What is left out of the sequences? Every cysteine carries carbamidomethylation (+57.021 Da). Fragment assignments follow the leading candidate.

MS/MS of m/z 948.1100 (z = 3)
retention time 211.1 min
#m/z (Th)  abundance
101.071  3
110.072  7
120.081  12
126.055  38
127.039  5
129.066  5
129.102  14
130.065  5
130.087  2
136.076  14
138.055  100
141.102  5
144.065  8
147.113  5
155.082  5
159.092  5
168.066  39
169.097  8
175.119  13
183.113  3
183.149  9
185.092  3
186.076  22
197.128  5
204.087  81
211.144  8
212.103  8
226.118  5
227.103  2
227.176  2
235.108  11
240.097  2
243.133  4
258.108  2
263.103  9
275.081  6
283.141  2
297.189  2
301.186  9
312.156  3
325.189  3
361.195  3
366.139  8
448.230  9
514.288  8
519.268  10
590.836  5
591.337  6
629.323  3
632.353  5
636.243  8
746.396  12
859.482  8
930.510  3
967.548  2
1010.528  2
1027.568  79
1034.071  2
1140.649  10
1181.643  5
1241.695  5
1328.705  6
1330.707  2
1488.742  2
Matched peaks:
175.12  y1
361.20  y2
448.23  y3
519.27  y4
632.35  y5
746.40  y6
859.48  y7
930.51  y8
1027.57  y9
514.29  y9++
1140.65  y10
1241.70  y11
1010.53  y9-NH3
120.08  immonium F
136.08  immonium Y
159.09  immonium W
Best candidate: [Carbamyl]-MSNSYPRDFVNCSTLPALNLASWR (fairly high, 90%)
Modified residues: carbamylation on the N-terminus
Intensity explained: 28%
Source protein: Myeloperoxidase (MPO, P05164)
Residues: 719-742
Taxon: Homo sapiens
Neutral mass: 2841.308 Da
Order taken from the database: M1-S13

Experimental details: Source species: Homo sapiens. Conditions of this sample: material: peripheral blood mononuclear cells; treatment: untreated control; extract: nuclear proteins; method: Q Exactive LC-MS/MS. MS2 fragmentation method: HCD.